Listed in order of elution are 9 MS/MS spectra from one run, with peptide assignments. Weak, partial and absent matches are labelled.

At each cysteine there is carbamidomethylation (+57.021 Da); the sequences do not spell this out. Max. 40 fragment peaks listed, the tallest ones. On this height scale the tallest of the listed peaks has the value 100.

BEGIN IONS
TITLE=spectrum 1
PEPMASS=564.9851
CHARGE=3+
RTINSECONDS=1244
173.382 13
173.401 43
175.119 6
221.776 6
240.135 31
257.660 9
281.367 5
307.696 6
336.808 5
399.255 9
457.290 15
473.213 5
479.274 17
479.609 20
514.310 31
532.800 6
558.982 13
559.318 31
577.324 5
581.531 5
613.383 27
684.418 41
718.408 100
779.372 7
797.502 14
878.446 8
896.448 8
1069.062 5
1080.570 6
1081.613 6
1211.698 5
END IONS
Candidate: EKPQQGQ[Deamidated]VLAVGPGKR
Assignment confidence: 35%
Not ruled out: EKPQ[Deamidated]QGQVLAVGPGKR - 30%; EKPQQ[Deamidated]GQVLAVGPGKR - 25%
These differ only in where the modification sits.
Protein: Co-chaperonin GroES (groS1, A0A0D8FX15); Location: 33-48
Ions assigned for the first candidate: 718.408 y14 2+ | 684.418 y7 | 240.135 b2-H2O | 559.318 precursor-NH3 3+ | 514.310 y5 | 613.383 y6 | 479.609 y14 3+ M+1 | 479.274 y14 3+ | 457.290 y4 | 797.502 y8 | 558.982 precursor-H2O 3+ | 257.660 y5 2+ | 399.255 y8 2+ | 878.446 b8-H2O | 896.448 b8 | 779.372 b7-H2O | 1080.570 b10 | 175.119 y1

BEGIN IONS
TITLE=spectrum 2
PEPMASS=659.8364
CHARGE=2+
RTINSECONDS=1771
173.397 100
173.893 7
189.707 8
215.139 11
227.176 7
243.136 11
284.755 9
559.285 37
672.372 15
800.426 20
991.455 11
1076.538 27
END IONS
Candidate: EIFEQIPASER
Assignment confidence: 90%
Mods: none; Molecular formula: C58H91N15O20; Precursor mass error: +1.3 ppm; Matched intensity: 46%; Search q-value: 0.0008; Protein: Lipoprotein LprG (FEAC_11590, A0A0D8FUR9); Location: 117-127
Ions assigned: 559.285 y5 | 1076.538 y9 | 800.426 y7 | 672.372 y6 | 243.136 b2 | 215.139 a2

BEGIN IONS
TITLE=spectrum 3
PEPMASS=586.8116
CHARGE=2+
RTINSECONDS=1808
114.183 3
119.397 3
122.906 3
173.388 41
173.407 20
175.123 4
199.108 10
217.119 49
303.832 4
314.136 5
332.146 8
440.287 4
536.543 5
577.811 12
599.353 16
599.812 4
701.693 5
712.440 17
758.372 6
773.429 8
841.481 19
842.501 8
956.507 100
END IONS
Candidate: RLDTIIEDPT
Assignment confidence: 85%
Mods: none; Molecular formula: C50H85N13O19; Precursor mass error: +0.2 ppm; Matched intensity: 67%; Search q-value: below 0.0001; Protein: 3-hydroxybutyryl-CoA dehydrogenase (fadB21, A0A0D8FYK9); Location: 102-111
Ions assigned: 956.507 b8 | 217.119 y2 | 841.481 b7 | 712.440 b6 | 599.353 b5 | 577.811 precursor-H2O 2+ | 199.108 y2-H2O | 332.146 y3 | 314.136 y3-H2O

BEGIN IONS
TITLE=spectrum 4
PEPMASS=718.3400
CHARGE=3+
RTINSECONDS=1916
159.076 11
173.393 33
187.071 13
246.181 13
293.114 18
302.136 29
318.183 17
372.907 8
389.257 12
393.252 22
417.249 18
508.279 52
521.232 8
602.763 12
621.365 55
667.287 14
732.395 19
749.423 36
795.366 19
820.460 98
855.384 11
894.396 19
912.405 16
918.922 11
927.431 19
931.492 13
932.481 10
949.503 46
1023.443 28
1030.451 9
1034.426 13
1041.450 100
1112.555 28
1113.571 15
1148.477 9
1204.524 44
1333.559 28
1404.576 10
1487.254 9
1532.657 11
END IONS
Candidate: DAIDGHTTTEYEAQIN[Deamidated]FVK
Assignment confidence: 99%
Mods: deamidation on N16; Molecular formula: C94H141N23O35; Precursor mass error: +1.0 ppm; Matched intensity: 79%; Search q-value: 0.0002; Protein: Lipoprotein LprG (FEAC_11590, A0A0D8FUR9); Location: 182-200
Ions assigned: 1041.450 b10 | 820.460 y7 | 621.365 y5 | 508.279 y4 | 949.503 y8 | 1204.524 b11 | 749.423 y6 | 1023.443 b10-H2O | 1333.559 b12 | 1112.555 y9 | 393.252 y3 | 894.396 b9-H2O | 927.431 y16 2+ | 732.395 y6-NH3 | 293.114 EY internal | 912.405 b9 | 667.287 b12 2+ | 246.181 y2 | 931.492 y8-H2O | 187.071 b2 | 602.763 b11 2+ | 159.076 a2 | 918.922 y16-NH3 2+ | 1532.657 b14 | 1404.576 b13 | 932.481 y8-NH3 | 521.232 b10 2+

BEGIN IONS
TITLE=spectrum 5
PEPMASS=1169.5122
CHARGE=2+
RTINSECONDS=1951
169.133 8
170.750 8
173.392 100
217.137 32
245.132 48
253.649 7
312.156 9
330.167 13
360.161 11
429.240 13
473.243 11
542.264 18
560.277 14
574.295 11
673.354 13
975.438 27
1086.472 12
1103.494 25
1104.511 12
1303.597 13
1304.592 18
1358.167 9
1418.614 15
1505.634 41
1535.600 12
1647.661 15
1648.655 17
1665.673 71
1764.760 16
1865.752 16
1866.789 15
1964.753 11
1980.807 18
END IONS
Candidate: LMIDTVCSDAEGAHTSETSSNL
Assignment confidence: 90%
Mods: only the fixed ones; Molecular formula: C93H152N26O40S2; Precursor mass error: -0.1 ppm; Matched intensity: 66%; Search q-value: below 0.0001; Protein: Glutamine synthetase (glnII, A0A0D8FUH5); Location: 322-343
Ions assigned: 1665.673 y16 | 245.132 b2 | 1505.634 y15 | 217.137 a2 | 975.438 y9 | 1103.494 y11 | 1304.592 y13 M+1 | 1980.807 y19 | 1648.655 y16-NH3 | 1764.760 y17 | 1865.752 y18 | 1647.661 y16-H2O | 1418.614 y14 | 1303.597 y13 | 330.167 IDT internal | 673.354 b6 | 1086.472 y11-NH3 | 574.295 b5 | 360.161 MID internal | 473.243 b4 | 312.156 IDT-H2O internal

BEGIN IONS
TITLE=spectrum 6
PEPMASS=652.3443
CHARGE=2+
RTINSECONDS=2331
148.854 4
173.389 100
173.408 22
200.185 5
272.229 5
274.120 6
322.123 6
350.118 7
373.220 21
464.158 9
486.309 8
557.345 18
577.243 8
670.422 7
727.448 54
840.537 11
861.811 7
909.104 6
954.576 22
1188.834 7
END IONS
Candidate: W[Dioxidation]MNLGLALPTR
Assignment confidence: 75%
Not ruled out: WM[Dioxidation]NLGLALPTR - 15%
These differ only in where the modification sits.
Protein: Multiple sugar-binding protein (msmE, A0A0D8FU92); Location: 304-314
Ions assigned for the first candidate: 727.448 y7 | 954.576 y9 | 373.220 y3 | 557.345 y5 | 840.537 y8 | 464.158 b3 | 486.309 y4 | 577.243 b4 | 350.118 b2 | 670.422 y6 | 322.123 a2

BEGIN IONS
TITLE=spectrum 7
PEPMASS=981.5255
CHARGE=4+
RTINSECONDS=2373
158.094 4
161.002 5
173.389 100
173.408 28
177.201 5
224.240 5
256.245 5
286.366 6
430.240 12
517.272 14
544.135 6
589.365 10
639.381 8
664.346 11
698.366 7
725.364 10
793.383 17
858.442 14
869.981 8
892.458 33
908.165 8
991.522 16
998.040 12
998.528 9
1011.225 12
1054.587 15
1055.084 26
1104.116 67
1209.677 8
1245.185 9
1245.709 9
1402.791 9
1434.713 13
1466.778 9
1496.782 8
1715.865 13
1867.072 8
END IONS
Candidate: LKGRPVASPSLAVSSTGEWALVPLAGGNSQVVEFSPTGR via the M+1 peak
Assignment confidence: 40%
Ions assigned: 1104.116 b22 2+ | 892.458 y8 | 1055.084 b21 2+ M+1 | 793.383 y7 | 991.522 y9 | 1054.587 b21 2+ | 517.272 y5 | 858.442 y17 2+ | 1715.865 y17 | 1434.713 y14 | 998.040 b20 2+ | 430.240 y4 | 664.346 y6 | 589.365 b12 2+ | 158.094 y1-NH3

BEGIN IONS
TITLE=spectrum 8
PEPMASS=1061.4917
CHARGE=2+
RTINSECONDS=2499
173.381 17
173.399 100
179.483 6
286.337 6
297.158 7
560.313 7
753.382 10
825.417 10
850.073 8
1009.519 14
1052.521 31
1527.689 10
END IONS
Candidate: IASHVMWLATNGMDLGSTSM
Assignment confidence: 60%
Ions assigned: 1009.519 b9 | 1527.689 b14 | 825.417 b7

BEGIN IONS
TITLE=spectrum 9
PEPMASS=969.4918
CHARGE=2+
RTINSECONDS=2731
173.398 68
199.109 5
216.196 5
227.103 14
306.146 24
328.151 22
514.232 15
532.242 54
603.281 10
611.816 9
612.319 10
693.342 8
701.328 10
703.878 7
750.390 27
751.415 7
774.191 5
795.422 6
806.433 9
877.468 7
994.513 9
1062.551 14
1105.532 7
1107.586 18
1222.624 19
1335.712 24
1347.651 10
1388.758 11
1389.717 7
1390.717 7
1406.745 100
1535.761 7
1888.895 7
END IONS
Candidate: LHGVTQNPFLDLAPETW
Assignment confidence: 90%
Mods: none; Molecular formula: C90H132N22O26; Precursor mass error: +0.4 ppm; Matched intensity: 65%; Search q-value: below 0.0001; Protein: Bacterial extracellular solute-binding protein (FEAC_09250, A0A0D8FVB3); Location: 592-608
Ions assigned: 1406.745 b13 | 532.242 y4 | 750.390 b7 | 306.146 y2 | 1335.712 b12 | 328.151 PET internal | 1222.624 b11 | 514.232 y4-H2O | 227.103 PE internal | 612.319 b11 2+ M+1 | 603.281 y5 | 611.816 b11 2+ | 994.513 b9 | 703.878 b13 2+ | 1390.717 b13-NH3 M+1 | 1389.717 b13-NH3 | 199.109 PE-CO internal

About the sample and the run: Material from Ferrimicrobium acidiphilum DSM 19497 was analysed. Enzyme used for proteolysis: trypsin. Note that the data were acquired on Orbitrap Fusion with HCD fragmentation.